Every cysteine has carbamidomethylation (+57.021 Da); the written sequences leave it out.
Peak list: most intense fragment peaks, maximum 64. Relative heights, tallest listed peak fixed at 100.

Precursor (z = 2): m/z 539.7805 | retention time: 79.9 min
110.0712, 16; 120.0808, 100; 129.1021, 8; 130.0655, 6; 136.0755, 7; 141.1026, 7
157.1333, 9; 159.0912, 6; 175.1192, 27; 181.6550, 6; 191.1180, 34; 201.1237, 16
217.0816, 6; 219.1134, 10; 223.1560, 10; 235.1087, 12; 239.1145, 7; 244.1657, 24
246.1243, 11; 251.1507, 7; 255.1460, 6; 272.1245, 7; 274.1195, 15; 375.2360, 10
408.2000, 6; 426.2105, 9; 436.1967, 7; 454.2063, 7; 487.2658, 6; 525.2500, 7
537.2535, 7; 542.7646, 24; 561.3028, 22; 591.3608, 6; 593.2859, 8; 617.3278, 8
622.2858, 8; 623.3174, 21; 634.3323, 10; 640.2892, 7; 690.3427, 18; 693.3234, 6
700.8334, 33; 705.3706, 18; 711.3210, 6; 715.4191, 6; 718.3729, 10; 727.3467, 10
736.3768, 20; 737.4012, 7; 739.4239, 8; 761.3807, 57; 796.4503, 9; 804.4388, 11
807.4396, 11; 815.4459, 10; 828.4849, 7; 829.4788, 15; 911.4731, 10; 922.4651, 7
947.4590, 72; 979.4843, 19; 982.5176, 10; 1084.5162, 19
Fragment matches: 120.0808 imm. F | 129.1021 a_2 | 175.1192 y_1 | 272.1245 b_3 | 623.3174 y_5 | 640.2892 b_7-H2O | 807.4396 y_7 | 922.4651 y_8 | 979.4843 y_9
Proposed sequence: VGDALSDFVR - secure
Error: +0.9 ppm; Share of listed intensity explained: 22%; Bonds covered: 5 of 9; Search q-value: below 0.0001; Protein: Possible GDP-mannose 4,6-dehydratase Gca (GDP-D-mannose dehydratase) (gca, O53634)
Probable second peptide in the scan: FASGATHWAEGETVR, 3+, precursor 540.26. Ions: 219.1134 b_2 | 375.2360 y_3 | 561.3028 y_5 | 690.3427 y_6 | 761.3807 y_7 | 947.4590 y_8 | 1084.5162 y_9

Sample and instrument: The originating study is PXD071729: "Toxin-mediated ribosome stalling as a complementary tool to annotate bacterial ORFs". The sample was sourced from Mycobacterium tuberculosis H37Rv. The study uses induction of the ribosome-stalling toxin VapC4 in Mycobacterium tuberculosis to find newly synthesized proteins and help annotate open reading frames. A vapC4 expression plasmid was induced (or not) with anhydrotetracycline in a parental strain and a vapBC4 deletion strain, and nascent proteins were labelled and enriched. Digestion enzyme: trypsin. MS instrument: Orbitrap Eclipse.